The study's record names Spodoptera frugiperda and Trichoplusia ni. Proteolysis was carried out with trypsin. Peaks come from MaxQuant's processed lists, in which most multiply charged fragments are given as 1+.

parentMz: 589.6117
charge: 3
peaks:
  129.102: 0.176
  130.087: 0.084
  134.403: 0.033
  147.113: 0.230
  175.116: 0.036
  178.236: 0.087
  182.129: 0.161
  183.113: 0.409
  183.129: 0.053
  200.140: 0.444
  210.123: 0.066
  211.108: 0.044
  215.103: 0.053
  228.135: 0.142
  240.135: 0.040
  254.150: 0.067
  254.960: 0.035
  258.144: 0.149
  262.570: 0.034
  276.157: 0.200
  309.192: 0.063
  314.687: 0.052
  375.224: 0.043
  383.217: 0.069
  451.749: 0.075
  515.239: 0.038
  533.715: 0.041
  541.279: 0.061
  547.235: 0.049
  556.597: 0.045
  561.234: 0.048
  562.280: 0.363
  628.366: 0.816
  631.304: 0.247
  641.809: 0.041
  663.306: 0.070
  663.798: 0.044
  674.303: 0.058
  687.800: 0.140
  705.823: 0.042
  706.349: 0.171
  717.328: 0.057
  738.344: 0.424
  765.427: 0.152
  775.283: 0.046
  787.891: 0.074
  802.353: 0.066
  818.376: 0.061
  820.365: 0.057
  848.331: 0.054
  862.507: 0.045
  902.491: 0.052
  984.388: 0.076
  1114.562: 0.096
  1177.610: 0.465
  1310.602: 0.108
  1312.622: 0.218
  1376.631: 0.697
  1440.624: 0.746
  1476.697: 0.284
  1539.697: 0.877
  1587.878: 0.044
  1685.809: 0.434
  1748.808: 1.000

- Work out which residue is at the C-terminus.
  Lysine (K).

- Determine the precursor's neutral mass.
  1765.813 Da = 3 × (m/z − 1.00728).

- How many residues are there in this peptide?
  The peptide is 15 residues long.

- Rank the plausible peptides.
  QVVDM[Oxidation]M[Oxidation]EHHPGVVEK (prob. 0.99)

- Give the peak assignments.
  y1 (147.113) | y2 (276.157) | y3 (375.224) | y6 (628.366) | y6^2 (314.687) | y7 (765.427) | y7^2 (383.217) | y8 (902.491) | y8^2 (451.749) | y11^2 (663.306) | y12 (1440.624) | y13 (1539.697) | b2 (228.135) | y1-H2O (129.102) | y1-NH3 (130.087) | y2-H2O (258.144) | y10-CH4SO (1114.562) | y11-CH4SO^2 (631.304) | y12-CH4SO (1376.631) | b2-H2O (210.123) | b2-NH3 (211.108) | b3-H2O (309.192) | b8-H2O (984.388) | b9-H2O^2 (561.234) | b12-H2O^2 (687.800) | b14-NH3^2 (802.353) | a2 (200.140) | VD internal (215.103) | PGV internal (254.150)